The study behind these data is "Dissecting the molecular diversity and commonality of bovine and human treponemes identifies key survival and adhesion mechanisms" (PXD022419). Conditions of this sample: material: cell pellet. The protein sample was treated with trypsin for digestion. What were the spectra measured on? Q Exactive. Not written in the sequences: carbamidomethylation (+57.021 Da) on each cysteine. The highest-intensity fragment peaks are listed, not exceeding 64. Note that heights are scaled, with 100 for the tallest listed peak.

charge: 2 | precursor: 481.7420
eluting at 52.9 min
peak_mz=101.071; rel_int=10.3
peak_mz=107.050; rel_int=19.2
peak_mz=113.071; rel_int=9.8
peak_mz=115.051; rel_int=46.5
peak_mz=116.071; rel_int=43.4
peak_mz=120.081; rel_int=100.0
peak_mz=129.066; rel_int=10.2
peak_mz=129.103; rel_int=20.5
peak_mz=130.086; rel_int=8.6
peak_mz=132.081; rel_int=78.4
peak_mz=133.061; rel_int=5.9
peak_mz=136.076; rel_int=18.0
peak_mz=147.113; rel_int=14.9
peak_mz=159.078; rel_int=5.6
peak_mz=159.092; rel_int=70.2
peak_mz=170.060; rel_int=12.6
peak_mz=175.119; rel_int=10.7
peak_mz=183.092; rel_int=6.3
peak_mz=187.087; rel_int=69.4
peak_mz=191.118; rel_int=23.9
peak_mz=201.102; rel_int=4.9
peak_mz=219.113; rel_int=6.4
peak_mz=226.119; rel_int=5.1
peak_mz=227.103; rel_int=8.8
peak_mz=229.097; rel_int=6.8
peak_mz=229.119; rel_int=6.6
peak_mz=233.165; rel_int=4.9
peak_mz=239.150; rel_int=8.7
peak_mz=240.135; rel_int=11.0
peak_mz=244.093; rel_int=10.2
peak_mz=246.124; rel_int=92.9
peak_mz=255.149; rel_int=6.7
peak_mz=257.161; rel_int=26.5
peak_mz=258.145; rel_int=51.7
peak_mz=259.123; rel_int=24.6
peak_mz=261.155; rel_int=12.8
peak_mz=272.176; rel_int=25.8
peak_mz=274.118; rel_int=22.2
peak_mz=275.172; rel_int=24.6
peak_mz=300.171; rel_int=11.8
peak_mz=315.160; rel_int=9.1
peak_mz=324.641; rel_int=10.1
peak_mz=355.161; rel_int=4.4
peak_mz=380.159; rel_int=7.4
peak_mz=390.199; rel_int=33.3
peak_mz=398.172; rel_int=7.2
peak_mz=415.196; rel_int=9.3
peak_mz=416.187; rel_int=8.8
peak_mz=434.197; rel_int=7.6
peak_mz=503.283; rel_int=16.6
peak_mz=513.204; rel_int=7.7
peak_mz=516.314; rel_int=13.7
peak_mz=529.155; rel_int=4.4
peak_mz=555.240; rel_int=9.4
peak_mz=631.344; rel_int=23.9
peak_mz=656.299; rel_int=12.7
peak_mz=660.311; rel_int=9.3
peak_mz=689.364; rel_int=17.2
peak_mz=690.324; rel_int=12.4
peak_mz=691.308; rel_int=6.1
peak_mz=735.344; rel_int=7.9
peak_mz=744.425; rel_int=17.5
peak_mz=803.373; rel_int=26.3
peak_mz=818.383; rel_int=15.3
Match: SWWLDQK [99%]
Modifications: none; Molecular formula: C46H63N11O12; Theoretical neutral mass: 961.4658 Da; Precursor mass error: +3.8 ppm; Bonds covered: 5 of 6; Neutral mass: 961.469 Da; Order not fixed by the main ion series: S1-W2
Labelled peaks:
147.113 y1
275.172 y2
390.199 y3
503.283 y4
689.364 y5
274.118 b2
129.103 y1-18
130.086 y1-17
257.161 y2-18
258.145 y2-17
246.124 a2
415.196 internal-WLD
101.071 immonium Q
159.092 immonium W